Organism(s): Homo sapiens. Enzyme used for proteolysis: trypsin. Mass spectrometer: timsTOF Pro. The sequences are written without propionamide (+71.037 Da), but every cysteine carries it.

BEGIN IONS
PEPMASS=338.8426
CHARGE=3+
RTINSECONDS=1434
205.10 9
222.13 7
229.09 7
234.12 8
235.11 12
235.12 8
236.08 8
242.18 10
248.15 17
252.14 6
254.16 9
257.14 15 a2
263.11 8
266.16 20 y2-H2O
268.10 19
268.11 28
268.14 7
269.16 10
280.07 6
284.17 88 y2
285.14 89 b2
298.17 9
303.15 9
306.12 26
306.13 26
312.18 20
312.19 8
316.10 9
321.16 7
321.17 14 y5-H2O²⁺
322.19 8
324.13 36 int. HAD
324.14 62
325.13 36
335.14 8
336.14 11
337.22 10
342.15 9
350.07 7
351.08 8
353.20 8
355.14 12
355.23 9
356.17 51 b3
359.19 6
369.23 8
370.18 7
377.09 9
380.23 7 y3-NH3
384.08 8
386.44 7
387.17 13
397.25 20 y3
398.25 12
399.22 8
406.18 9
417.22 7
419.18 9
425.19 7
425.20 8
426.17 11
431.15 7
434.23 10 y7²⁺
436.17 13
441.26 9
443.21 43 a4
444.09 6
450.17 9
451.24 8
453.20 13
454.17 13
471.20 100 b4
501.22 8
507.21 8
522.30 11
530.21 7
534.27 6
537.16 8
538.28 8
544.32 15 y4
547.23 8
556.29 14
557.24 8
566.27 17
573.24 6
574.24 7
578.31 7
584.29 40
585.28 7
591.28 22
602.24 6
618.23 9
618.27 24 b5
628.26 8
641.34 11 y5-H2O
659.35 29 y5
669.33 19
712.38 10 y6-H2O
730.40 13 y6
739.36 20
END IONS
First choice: FHADFIHK
Posterior probability: 0.99
Calculated monoisotopic mass: 1013.5083 Da
Mass error: -2.3 ppm
Share of listed intensity explained: 39%
Bond coverage: 6 of 7
Protein: Serine hydrolase BPHL (BPHL, Q86WA6)
Protein positions: 250-257
Observed mass: 1013.506 Da